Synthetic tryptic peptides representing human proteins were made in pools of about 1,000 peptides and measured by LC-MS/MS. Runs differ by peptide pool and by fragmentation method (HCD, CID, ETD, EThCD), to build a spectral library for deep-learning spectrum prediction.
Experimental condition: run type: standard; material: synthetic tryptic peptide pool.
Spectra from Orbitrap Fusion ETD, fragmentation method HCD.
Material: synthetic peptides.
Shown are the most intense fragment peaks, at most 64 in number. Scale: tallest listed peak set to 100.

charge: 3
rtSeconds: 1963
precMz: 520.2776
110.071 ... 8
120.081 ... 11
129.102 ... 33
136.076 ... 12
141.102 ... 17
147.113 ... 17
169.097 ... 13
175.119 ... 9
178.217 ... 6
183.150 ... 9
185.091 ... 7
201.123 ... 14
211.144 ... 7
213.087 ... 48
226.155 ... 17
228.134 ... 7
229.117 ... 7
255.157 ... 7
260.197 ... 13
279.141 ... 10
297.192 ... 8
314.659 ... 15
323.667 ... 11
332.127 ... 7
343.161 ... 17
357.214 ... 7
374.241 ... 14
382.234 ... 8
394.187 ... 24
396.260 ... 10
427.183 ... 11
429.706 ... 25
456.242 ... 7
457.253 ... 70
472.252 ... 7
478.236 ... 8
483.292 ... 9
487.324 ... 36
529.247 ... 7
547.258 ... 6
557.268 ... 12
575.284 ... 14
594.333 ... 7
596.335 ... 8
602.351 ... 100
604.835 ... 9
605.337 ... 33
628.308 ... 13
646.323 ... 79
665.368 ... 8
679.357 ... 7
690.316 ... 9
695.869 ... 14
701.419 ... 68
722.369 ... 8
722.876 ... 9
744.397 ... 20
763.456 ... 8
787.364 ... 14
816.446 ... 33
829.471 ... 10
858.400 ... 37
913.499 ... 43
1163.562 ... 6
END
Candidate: APKVSM[Dioxidation]PDVDLNLK
ID confidence: 0.90
Modified residues: dioxidation on M6 | Elemental formula: C67H115N17O23S | Theoretical neutral mass: 1557.8072 Da | Precursor error: +2.4 ppm | Explained intensity: 76% | Cleavages seen: 13 of 13 | Precursor neutral mass: 1557.811 Da
Marked peaks: y5 = 602.351, b6 = 646.323, y8++ = 457.253, y6 = 701.419, int(PD) = 213.087, y8 = 913.499, b8 = 858.400, y4 = 487.324, y1-H2O = 129.102, y7 = 816.446, b8++ = 429.706, y13++ = 744.397, a2 = 141.102, int(DLN) = 343.161, y1 = 147.113, int(PK) = 226.155, b6-H2O++ = 314.659, y3 = 374.241, int(PKVSM[Dioxidation]) = 575.284, y12++ = 695.869, int(DL-CO) = 201.123, b2 = 169.097, b6-H2O = 628.308, y2 = 260.197, int(PDVD) = 427.183, b6++ = 323.667, b4 = 396.260, b5 = 483.292, int(KVSM[Dioxidation]) = 478.236, b3 = 297.192, y3-NH3 = 357.214, int(PD-CO) = 185.091, int(DL) = 229.117, int(DLNL) = 456.242, int(LN) = 228.134, y10 = 1163.562